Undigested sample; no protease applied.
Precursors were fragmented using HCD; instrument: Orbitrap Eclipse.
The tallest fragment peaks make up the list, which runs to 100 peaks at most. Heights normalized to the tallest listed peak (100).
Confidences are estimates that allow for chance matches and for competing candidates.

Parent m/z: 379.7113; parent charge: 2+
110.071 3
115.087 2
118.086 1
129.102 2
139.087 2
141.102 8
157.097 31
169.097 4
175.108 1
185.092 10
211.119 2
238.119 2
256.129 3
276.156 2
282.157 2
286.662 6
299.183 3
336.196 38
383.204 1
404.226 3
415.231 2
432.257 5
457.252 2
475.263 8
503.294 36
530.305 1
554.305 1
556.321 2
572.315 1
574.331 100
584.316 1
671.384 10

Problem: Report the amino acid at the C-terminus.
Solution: Valine, written V.

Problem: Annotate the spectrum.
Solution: 118.086 = y1 +V, 175.108 = y2 +G, 276.156 = y3 +T, 432.257 = y4 +R, 503.294 = y5 +A, 574.331 = y6 +A, 671.384 = y7 +P, 336.196 = y7 2+, 185.092 = b2 +SP, 256.129 = b3 +A, 584.316 = b6 +ART, 415.231 = y4-NH3, 556.321 = y6-H2O, 238.119 = b3-H2O, 157.097 = a2, 141.102 = PA-CO internal, 169.097 = PA internal, 299.183 = AAR internal, 554.305 = PAARTG internal

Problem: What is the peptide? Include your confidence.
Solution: SPAARTGV
Confidence: 99%

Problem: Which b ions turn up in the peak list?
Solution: b2, b3 and b6.

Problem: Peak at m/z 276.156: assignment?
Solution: m/z 276.156, ion y3, the last 3 residues (TGV), charge 1+.

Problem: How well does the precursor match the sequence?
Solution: The m/z should be 379.7114 in theory, so the error is -0.3 ppm.